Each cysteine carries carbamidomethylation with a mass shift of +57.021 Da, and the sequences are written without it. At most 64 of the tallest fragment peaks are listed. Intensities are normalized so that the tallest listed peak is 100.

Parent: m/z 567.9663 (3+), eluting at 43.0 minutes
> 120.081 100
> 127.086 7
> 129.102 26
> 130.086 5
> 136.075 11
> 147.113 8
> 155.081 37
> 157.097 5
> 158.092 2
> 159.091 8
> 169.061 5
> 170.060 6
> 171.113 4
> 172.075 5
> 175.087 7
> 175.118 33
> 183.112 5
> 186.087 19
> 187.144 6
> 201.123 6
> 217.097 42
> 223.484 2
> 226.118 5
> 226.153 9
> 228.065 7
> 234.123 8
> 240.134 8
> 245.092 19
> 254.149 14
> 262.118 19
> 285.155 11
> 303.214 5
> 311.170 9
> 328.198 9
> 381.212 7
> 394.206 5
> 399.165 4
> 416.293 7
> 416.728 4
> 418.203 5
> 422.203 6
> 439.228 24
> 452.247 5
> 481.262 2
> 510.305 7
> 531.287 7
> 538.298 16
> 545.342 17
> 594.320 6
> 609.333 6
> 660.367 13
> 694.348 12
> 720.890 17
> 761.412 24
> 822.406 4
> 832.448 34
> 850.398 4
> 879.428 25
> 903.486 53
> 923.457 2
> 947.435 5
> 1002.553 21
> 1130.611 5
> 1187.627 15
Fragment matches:
| m/z | ion |
|---|---|
| 175.118 | y1 |
| 303.214 | y2 |
| 416.293 | y3 |
| 545.342 | y4 |
| 660.367 | y5 |
| 761.412 | y6 |
| 381.212 | y6²⁺ |
| 832.448 | y7 |
| 416.728 | y7²⁺ |
| 903.486 | y8 |
| 452.247 | y8²⁺ |
| 1002.553 | y9 |
| 1130.611 | y10 |
| 1187.627 | y11 |
| 594.320 | y11²⁺ |
| 720.890 | y14²⁺ |
| 262.118 | b2 |
| 158.092 | y1-NH3 |
| 245.092 | b2-NH3 |
| 399.165 | b4-NH3 |
| 234.123 | a2 |
| 127.086 | internal PG-CO |
| 129.102 | internal GV-CO |
| 155.081 | internal PG |
| 157.097 | internal GV |
| 171.113 | internal VA |
| 186.087 | internal GQ |
| 254.149 | internal PGV |
| 285.155 | internal VGQ |
| 311.170 | internal PGVG |
| 439.228 | internal PGVGQ |
| 538.298 | internal PGVGQV |
| 120.081 | Imm-F |
Leading candidate: FNPGVGQVAATDEIKR
Probability correct: 99%
Modified residues: none
Molecular formula: C74H120N22O24
Monoisotopic mass: 1700.8846 Da
Cleavages seen: 12 of 15
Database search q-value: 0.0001
Protein match: E3 ubiquitin-protein ligase UBR2 (Ubr2, Q6WKZ8)
Species: Mus musculus
Residues whose order the peaks leave open: F1-N2, P3-V5
Probable co-eluting peptide: GSIGQYIQDR, 2+, precursor 568.79. Ions: y3 418.203, y4 531.287, y5 694.348, y6 822.406, y7 879.428

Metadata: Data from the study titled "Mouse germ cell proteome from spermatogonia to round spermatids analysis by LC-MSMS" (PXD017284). The sample is from Mus musculus. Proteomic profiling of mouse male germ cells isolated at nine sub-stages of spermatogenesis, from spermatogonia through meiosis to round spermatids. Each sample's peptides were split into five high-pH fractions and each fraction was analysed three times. Experimental condition: material: male germ cells; fraction: fraction 2. The protease here was trypsin. Mass spectrometer Q Exactive HF, fragmentation HCD.